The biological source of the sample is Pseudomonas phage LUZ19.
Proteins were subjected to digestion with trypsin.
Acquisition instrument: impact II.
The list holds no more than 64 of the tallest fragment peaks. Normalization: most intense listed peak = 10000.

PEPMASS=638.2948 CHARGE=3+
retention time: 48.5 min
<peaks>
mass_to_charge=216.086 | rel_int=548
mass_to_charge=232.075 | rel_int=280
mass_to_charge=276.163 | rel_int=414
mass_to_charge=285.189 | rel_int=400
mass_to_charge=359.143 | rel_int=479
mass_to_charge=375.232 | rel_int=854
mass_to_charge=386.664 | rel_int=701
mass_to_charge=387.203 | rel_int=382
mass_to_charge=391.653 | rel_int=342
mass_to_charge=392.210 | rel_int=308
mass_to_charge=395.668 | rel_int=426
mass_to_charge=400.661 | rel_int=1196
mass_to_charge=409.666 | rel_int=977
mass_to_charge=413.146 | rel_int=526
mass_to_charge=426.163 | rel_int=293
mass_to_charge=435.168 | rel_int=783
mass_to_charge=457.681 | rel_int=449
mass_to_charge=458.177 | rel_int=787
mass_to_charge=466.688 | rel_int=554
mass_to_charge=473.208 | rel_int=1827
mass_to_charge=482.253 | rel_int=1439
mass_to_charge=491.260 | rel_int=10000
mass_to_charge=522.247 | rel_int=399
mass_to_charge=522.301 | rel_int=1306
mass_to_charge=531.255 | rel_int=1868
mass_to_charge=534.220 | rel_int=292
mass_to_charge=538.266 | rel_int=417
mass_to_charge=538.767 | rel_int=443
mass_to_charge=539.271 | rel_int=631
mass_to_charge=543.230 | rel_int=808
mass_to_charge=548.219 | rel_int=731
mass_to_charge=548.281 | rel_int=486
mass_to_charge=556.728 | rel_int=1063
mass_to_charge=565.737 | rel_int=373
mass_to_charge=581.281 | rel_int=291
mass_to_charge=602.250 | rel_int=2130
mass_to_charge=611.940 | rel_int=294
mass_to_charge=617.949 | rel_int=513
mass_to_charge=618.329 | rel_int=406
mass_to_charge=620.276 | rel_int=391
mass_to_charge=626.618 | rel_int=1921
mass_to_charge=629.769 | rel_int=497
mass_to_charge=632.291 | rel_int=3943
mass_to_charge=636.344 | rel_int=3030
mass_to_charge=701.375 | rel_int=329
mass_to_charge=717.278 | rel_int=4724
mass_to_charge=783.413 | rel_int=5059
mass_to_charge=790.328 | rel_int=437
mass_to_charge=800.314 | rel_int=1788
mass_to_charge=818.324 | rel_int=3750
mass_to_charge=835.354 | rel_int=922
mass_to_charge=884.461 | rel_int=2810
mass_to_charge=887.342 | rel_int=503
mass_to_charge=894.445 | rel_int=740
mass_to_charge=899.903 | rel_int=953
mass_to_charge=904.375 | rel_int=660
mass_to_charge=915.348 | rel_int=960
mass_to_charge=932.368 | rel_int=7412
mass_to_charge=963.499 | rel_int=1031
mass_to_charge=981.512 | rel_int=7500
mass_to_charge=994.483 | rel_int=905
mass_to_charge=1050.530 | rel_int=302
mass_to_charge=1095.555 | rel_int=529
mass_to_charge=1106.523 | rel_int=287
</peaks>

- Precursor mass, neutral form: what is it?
  Take the m/z, subtract 1.00728, multiply what remains by 3, and you get 1911.863 Da.

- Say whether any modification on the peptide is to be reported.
  No modification to report.

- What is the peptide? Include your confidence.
  1. RGSGDEDTNPTFNFVTR	near certain

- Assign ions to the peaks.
    276.16 y2
  359.14 b7^2
  375.23 y3
  392.21 y6^2
  400.66 b8-H2O^2
  409.67 b8^2
  457.68 b9-H2O^2
  458.18 b9-NH3^2
  466.69 b9^2
  473.21 b5
  482.25 y8-H2O^2
  491.26 y8^2
  522.30 y4
  539.27 y9-H2O^2
  548.28 y9^2
  556.73 b11-H2O^2
  565.74 b11^2
  602.25 b6
  618.33 y5-H2O
  632.29 precursor-H2O^3
  636.34 y5
  717.28 b7
  783.41 y6
  790.33 a8
  800.31 b8-H2O
  818.32 b8
  884.46 y7
  904.38 a9
  915.35 b9-NH3
  932.37 b9
  963.50 y8-H2O
  981.51 y8
  1095.56 y9